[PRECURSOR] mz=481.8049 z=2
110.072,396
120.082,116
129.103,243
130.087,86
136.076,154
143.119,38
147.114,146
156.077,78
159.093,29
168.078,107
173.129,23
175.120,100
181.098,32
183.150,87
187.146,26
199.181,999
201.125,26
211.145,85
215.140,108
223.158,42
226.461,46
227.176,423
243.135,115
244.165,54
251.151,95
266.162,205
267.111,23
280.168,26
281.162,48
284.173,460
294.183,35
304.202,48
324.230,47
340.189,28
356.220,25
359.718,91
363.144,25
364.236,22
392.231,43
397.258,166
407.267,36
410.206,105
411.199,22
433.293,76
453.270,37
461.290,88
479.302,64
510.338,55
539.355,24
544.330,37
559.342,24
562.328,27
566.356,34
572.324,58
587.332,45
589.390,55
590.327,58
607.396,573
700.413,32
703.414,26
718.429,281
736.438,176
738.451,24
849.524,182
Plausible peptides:
- ILEPLLHK (prob. 0.99)
Calculated monoisotopic mass: 961.5961 Da
Mass error: -0.8 ppm
Explained intensity: 75%
Backbone bonds with an ion: 7 of 7
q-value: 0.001
Neutral mass: 961.595 Da
Order not shown by the fragments: none
Identified fragments: 147.114 y1, 284.173 y2, 397.258 y3, 510.338 y4, 607.396 y5, 304.202 y5^2+, 736.438 y6, 849.524 y7, 227.176 b2, 356.220 b3, 453.270 b4, 566.356 b5, 129.103 y1-H2O, 130.087 y1-NH3, 266.162 y2-H2O, 718.429 y6-H2O, 359.718 y6-H2O^2+, 199.181 a2, 183.150 internal PL-CO, 211.145 internal PL, 215.140 internal LE-CO, 223.158 internal LH-CO, 243.135 internal LE, 251.151 internal LH, 324.230 internal PLL, 340.189 internal LEP, 364.236 internal LLH, 461.290 internal PLLH, 110.072 imm(H)

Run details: Cleavage enzyme: trypsin. Fragmented by HCD.